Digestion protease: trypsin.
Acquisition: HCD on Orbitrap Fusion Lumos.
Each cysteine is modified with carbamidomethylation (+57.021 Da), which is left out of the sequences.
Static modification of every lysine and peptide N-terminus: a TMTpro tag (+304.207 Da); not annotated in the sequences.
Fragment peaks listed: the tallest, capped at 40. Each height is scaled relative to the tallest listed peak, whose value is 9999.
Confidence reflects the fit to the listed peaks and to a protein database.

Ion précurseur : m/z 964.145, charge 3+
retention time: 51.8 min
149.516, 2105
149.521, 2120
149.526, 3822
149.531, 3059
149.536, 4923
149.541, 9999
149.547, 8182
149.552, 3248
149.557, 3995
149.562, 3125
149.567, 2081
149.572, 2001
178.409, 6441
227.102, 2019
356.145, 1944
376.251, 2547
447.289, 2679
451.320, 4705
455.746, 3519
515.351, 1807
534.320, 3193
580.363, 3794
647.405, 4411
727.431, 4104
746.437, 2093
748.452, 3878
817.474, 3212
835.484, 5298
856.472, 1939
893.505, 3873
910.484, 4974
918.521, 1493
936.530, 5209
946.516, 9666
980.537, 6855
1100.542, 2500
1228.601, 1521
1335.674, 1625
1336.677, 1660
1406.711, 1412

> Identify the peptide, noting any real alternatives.
  PLSSGFSPEEAQQQDEEFEK (prob. 99%)

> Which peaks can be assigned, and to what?
356.145  int PEE
451.320  y1
515.351  b2
580.363  y2
727.431  y3
746.437  b5
856.472  y4
893.505  b6
980.537  b7
1100.542  y6
1228.601  y7
1335.674  b10
1336.677  b10 iso1
1406.711  b11

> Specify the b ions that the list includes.
b2, b5, b6, b7, b10 and b11.

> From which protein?
182 kDa tankyrase-1-binding protein (TNKS1BP1, Q9C0C2), residues 981 to 1000.

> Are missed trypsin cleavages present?
None present.

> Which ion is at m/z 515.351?
The peak at m/z 515.351 comes from b2, that is, the first 2 residues (PL), charge 1+.